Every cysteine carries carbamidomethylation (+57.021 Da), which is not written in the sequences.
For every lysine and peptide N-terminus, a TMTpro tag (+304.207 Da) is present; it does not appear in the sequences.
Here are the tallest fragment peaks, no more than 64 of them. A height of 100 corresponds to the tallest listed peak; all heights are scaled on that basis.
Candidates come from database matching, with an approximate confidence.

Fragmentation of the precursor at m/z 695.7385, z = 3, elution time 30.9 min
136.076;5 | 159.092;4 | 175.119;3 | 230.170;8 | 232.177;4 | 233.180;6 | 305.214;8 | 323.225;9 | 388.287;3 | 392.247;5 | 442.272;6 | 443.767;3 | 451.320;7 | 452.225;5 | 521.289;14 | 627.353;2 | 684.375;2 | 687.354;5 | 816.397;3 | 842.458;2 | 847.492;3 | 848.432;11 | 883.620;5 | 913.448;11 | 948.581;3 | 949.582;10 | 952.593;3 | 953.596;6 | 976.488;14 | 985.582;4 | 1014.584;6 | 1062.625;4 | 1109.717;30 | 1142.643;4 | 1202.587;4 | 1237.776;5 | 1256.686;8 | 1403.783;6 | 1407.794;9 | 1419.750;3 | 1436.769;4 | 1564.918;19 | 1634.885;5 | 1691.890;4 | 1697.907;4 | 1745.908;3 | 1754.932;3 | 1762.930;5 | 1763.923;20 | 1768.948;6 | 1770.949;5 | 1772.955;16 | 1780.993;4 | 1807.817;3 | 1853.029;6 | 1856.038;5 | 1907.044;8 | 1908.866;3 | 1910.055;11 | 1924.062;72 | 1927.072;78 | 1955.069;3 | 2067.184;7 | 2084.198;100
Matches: {"SEPTEQPEKK": "near certain, 99%"}
Modified residues: only the fixed ones
Matched intensity: 20%
Bonds covered: 6 of 9
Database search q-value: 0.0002
From protein: Atlastin-1 (Atl1, Q6PST4)
Precursor neutral mass: 2084.194 Da
Residues the ladder does not order: P3-E5, P7-E8
Fragment matches: 451.320 y1; 883.620 y2; 1109.717 y4; 1237.776 y5; 1564.918 y8; 847.492 y9^2+; 392.247 b1; 521.289 b2; 848.432 b5; 976.488 b6; 1202.587 b8; 1634.885 b9; 305.214 whole tag

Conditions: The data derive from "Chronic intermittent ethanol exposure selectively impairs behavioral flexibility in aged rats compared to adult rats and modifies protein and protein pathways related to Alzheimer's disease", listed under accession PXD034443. The sample material stems from Rattus norvegicus. Proteins were subjected to digestion with trypsin. MS instrument: Q Exactive HF.